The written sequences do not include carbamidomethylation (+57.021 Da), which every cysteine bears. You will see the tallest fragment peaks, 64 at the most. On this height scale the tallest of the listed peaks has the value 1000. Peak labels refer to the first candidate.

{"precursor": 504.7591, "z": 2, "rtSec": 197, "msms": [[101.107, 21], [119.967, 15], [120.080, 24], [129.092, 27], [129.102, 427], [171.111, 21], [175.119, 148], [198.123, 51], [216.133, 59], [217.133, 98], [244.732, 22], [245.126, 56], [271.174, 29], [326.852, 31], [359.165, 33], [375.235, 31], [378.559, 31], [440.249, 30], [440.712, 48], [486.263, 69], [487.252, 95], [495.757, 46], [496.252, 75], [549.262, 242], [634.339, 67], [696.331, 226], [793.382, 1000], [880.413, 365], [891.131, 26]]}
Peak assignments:
175.119: y1 +R
549.262: y5
696.331: y6 +F
793.382: y7 +P
880.413: y8 +S
440.712: y8(2+)
216.133: b2 +KS
198.123: b2-H2O
101.107: a1
495.757: precursor-H2O(2+)
217.133: PF-CO internal
245.126: PF internal
120.080: immonium F
Peptide: KSPFGSTER
Chance of being right: 0.99
Modified residues: none; Elemental formula: C43H69N13O15; Monoisotopic mass: 1007.5036 Da; Error: +0.0 ppm; Share of listed intensity explained: 70%

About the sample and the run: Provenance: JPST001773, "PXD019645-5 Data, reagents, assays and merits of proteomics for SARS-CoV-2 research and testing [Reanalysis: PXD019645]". The digest was prepared with trypsin. Measurements were performed with Orbitrap Fusion Lumos as the instrument.